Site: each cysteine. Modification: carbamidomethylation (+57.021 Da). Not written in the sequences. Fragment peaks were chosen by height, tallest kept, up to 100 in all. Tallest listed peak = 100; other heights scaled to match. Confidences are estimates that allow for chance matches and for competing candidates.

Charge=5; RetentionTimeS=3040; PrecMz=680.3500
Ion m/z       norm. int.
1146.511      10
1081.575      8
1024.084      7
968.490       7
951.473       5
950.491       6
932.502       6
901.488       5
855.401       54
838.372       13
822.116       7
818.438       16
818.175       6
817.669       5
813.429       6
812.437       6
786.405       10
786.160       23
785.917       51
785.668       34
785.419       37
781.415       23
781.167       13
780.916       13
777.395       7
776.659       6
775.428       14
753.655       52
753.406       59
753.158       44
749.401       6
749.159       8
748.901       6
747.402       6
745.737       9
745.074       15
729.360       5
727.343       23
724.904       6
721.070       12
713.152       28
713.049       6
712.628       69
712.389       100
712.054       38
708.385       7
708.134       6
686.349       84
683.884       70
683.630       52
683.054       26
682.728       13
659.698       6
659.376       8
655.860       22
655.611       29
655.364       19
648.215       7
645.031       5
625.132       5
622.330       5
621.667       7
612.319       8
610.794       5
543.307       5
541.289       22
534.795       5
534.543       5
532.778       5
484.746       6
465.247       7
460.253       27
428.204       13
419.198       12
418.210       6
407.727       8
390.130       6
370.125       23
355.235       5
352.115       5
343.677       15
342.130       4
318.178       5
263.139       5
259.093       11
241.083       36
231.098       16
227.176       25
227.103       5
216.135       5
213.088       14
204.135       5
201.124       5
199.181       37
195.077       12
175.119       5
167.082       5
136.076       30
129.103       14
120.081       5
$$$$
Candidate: EEEYDIRTQVSAIVQ(+0.98)RKYWTSKPEPSTR
Certainty: about even
Other candidates: EEEYDIRTQVSAIVQRKYWTSKPEPSTR with an M+1 precursor - less likely
Source protein: Tripartite motif-containing protein 16-like protein (TRIM16L, Q309B1)
Protein positions: 122-149
Protein's organism: Homo sapiens
Neutral mass: 3396.714 Da
Fragment matches for the leading candidate: {"Y immonium": 136.076, "y(1)": 175.119, "a(2)": 231.098, "b(2)-H2O": 241.083, "b(2)": 259.093, "y(6)^2+": 343.677, "b(3)-H2O": 370.125, "y(7)^2+": 407.727, "y(4)": 460.253, "b(5)-H2O": 648.215, "y(16)^3+": 659.698, "y(6)": 686.349, "y(18)^3+": 712.389, "y(13)^2+": 818.438, "y(8)": 901.488, "y(15)^2+": 932.502, "b(16)-NH3^2+": 951.473, "b(9)-H2O": 1146.511}

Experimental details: The sample comes from Homo sapiens. Enzyme: trypsin. Peptide fragmentation: HCD.